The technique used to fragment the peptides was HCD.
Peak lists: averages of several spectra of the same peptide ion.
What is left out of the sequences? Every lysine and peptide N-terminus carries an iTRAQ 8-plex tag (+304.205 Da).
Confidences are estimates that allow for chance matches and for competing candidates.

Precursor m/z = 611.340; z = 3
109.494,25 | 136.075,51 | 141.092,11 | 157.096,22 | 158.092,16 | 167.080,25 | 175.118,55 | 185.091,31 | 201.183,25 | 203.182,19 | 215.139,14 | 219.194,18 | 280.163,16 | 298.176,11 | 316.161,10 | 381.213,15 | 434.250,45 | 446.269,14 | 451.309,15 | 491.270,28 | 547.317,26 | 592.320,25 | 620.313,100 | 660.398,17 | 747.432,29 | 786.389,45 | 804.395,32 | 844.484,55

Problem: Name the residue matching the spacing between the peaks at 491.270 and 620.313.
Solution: The gap comes to 129.043. The residue that fits is glutamate (E), residue mass 129.043.

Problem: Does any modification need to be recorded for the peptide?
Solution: The answer is no.

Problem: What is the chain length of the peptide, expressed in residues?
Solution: A total of 15 residues.

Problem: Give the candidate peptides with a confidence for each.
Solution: EGEPSIAPSLTLTGR (near certain)

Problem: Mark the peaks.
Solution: 157.096 [internal PS-CO] | 158.092 [y1-NH3] | 167.080 [internal PS-H2O] | 175.118 [y1] | 185.091 [internal PS] | 215.139 [internal LT] | 280.163 [internal PSI-H2O] | 298.176 [internal PSI] | 316.161 [y3-NH3] | 434.250 [b1] | 446.269 [y4] | 491.270 [b2] | 547.317 [y5] | 592.320 [a3] | 620.313 [b3] | 660.398 [y6] | 747.432 [y7] | 786.389 [b5-H2O] | 804.395 [b5] | 844.484 [y8]

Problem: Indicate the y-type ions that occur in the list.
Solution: y1, y4, y5, y6, y7 and y8.

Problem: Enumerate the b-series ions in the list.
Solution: b1, b2, b3 and b5.

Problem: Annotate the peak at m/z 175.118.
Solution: The ion at m/z 175.118 is y1, corresponding to the last residue (R), charge 1+.

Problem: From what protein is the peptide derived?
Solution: Photosystem I reaction center subunit XI, chloroplastic (PSAL, Q9SUI4), residues 160 to 174.